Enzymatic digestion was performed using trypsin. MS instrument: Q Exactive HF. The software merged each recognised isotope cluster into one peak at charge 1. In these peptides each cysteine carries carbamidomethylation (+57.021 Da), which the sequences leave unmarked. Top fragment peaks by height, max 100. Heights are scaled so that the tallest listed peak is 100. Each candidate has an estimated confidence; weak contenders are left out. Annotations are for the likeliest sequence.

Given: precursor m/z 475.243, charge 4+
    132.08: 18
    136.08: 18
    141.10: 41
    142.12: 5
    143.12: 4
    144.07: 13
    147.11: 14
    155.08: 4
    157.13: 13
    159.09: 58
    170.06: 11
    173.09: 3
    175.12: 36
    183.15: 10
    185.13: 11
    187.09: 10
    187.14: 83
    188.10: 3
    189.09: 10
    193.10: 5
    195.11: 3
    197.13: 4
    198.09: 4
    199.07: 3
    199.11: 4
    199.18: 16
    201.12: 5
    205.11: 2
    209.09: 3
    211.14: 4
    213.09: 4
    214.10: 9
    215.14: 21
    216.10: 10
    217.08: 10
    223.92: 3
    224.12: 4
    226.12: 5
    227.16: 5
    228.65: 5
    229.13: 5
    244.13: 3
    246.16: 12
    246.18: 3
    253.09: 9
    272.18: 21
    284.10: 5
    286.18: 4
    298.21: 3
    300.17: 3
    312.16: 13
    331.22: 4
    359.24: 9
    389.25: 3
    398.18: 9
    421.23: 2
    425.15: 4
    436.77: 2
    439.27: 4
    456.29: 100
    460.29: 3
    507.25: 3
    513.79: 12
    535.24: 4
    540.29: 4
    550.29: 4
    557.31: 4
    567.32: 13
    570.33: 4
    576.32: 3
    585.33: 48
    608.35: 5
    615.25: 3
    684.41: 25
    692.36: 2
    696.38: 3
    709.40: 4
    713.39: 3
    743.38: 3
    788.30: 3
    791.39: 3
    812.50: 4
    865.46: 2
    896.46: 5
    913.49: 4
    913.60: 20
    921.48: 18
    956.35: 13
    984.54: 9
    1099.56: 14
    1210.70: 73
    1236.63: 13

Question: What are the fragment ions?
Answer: 159.09 imm(W), 175.12 y1, 228.65 y4++, 229.13 y2-NH3, 246.16 y2, 272.18 a2, 300.17 b2, 359.24 y3, 425.15 HDGD internal, 439.27 y4-NH3, 456.29 y4, 550.29 y10++, 567.32 y5-H2O, 585.33 y5, 684.41 y6, 692.36 y12++, 791.39 y14-NH3++, 812.50 y7, 984.54 y9, 1236.63 y11

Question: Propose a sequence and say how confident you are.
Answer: LWNTFHDGDKVEPIAR
Chance of being right: 0.99
Alternative assignments: none close

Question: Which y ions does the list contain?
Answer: y1, y2, y3, y4, y5, y6, y7, y9, y10, y11 and y12.